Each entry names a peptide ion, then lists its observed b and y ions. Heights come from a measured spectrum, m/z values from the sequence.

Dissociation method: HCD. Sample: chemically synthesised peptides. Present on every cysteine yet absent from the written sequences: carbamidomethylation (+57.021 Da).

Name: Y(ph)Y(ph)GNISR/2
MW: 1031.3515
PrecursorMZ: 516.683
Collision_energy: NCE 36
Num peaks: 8
175.119 49 y1
262.151 43 y2
375.235 15 y3
487.067 16 b2
489.278 12 y4
544.088 3 b3
546.299 100 y5
789.329 50 y6

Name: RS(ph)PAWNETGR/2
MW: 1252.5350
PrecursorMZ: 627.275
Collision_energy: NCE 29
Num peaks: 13
175.119 9 y1
232.140 3 y2
324.107 79 b2
333.188 11 y3
492.197 3 b4
576.274 8 y5
678.276 4 b5
762.353 8 y6
792.319 2 b6
833.390 3 y7
921.361 7 b7
930.443 100 y8
1079.431 3 b9

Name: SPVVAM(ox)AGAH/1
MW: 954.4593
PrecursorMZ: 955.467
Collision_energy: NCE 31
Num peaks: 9
156.077 80 y1
284.160 63 b3
355.172 97 y4
383.229 80 b4
454.266 91 b5
502.208 79 y5
573.245 96 y6
672.313 100 y7
800.397 44 b9

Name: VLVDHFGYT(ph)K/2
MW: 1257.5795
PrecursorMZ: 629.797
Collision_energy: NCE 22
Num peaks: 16
147.113 32 y1
213.160 100 b2
312.228 14 b3
328.127 8 y2
427.255 18 b4
523.721 96 y8^2
548.212 16 y4
564.314 23 b5
580.263 50 y9^2
695.280 20 y5
711.382 11 b6
768.404 7 b7
832.339 23 y6
931.467 48 b8
947.366 60 y7
1046.434 80 y8

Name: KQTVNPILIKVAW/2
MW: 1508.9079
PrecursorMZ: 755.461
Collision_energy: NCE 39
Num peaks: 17
205.097 88 y1
257.161 32 b2
276.134 48 y2
334.690 24 b6^2
358.208 16 b3
391.232 12 b7^2
457.277 24 b4
503.298 28 y4
504.316 8 b9^2
571.320 100 b5
616.382 12 y5
617.898 4 b11^2
668.373 12 b6
729.466 4 y6
781.457 52 b7
894.541 64 b8
1007.625 32 b9

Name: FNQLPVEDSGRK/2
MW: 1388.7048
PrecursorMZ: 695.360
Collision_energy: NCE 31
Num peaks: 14
262.119 13 b2
390.177 34 b3
444.233 6 y8^2
447.267 8 y4
500.775 2 y9^2
503.261 8 b4
562.294 4 y5
564.804 1 y10^2
621.826 3 y11^2
691.337 4 y6
790.405 3 y7
887.458 100 y8
1000.542 13 y9
1128.601 4 y10

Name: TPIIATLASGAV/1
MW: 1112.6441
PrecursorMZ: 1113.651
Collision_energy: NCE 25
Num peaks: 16
199.108 1 b2
312.192 20 b3
333.177 3 y4
404.214 5 y5
425.276 37 b4
496.313 74 b5
517.298 7 y6
597.361 63 b6
618.346 13 y7
689.383 12 y8
710.445 66 b7
781.482 100 b8
802.467 7 y9
868.514 36 b9
925.535 28 b10
996.572 79 b11

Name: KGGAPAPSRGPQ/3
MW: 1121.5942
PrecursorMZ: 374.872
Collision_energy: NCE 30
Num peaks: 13
147.076 9 y1
186.124 2 b2
206.121 3 b5^2
243.145 3 b3
244.129 10 y2
314.182 100 b4
321.172 29 y6^2
411.235 6 b5
457.252 3 y4
482.272 19 b6
544.284 33 y5
641.337 74 y6
712.374 3 y7

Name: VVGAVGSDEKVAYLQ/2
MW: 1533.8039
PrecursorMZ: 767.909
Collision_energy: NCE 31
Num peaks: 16
147.076 58 y1
199.144 39 b2
256.166 61 b3
260.160 43 y2
327.203 100 b4
426.271 13 b5
718.375 6 y14^2
721.424 10 y6
942.489 9 b10
1041.557 10 b11
1052.526 22 y9
1109.547 51 y10
1112.595 16 b12
1208.616 22 y11
1275.658 14 b13
1336.674 23 y13

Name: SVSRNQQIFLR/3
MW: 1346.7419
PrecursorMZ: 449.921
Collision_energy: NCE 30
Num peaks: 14
175.119 6 y1
187.108 10 b2
288.203 3 y2
336.675 2 b6^2
400.704 2 b7^2
435.271 19 y3
537.812 2 y8^2
544.284 2 b5
548.355 13 y4
581.328 100 y9^2
630.862 3 y10^2
672.342 2 b6
676.414 5 y5
800.401 4 b7